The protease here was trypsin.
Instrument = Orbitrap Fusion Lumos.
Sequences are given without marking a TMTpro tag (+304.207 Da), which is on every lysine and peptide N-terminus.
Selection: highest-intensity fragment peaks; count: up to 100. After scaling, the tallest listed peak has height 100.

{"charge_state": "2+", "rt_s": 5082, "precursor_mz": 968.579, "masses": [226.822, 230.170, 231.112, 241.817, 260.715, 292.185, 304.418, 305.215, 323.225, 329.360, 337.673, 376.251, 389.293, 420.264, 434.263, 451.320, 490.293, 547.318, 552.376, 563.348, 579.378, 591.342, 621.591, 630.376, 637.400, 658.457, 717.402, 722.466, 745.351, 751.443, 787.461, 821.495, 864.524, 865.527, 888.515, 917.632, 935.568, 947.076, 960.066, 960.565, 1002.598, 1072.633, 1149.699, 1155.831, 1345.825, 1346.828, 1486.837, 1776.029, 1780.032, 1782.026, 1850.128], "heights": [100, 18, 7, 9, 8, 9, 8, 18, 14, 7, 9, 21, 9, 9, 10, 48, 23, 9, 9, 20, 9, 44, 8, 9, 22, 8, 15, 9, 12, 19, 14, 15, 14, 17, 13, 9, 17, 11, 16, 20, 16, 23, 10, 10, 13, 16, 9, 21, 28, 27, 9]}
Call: ANTPVTLALNWK (almost certain)
Calculated monoisotopic mass: 1935.1439 Da
Taxon: Bdellovibrio bacteriovorus
Neutral mass: 1935.143 Da
Termini: one end was not made by the enzyme
Residues whose order the peaks leave open: P4-V5
Ion assignments:
* 451.320 = y1
* 637.400 = y2
* 751.443 = y3
* 864.524 = y4
* 935.568 = y5
* 1149.699 = y7
* 1345.825 = y9
* 376.251 = b1
* 490.293 = b2
* 591.342 = b3
* 787.461 = b5
* 888.515 = b6
* 1072.633 = b8
* 563.348 = a3
* 960.066 = precursor-NH3++
* 305.215 = intact tag
* 960.565 = precursor-NH3++ 13C
* 1346.828 = y9 13C